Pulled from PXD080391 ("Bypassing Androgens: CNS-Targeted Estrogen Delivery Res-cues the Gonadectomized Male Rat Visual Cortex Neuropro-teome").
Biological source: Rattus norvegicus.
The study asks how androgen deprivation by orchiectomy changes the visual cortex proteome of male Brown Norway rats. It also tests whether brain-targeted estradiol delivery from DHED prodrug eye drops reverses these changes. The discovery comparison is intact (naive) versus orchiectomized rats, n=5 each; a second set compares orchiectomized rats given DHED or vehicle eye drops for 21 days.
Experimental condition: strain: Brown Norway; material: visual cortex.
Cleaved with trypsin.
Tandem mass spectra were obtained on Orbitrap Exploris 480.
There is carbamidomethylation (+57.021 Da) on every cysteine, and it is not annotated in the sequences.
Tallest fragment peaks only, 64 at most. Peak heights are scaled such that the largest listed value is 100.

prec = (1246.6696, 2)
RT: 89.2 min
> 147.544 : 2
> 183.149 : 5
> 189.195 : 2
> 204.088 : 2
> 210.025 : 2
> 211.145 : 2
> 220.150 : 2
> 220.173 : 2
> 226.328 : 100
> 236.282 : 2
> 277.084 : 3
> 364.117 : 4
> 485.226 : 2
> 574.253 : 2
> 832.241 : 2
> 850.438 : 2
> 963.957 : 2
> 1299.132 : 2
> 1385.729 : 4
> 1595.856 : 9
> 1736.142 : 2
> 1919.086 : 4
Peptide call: M[Oxidation]ESPIPILPLPTPDSETEKLIR
Posterior probability: 0.60
Peak identities: 1385.729: y12; 1595.856: y14; 1919.086: y17; 277.084: b2; 364.117: b3; 574.253: b5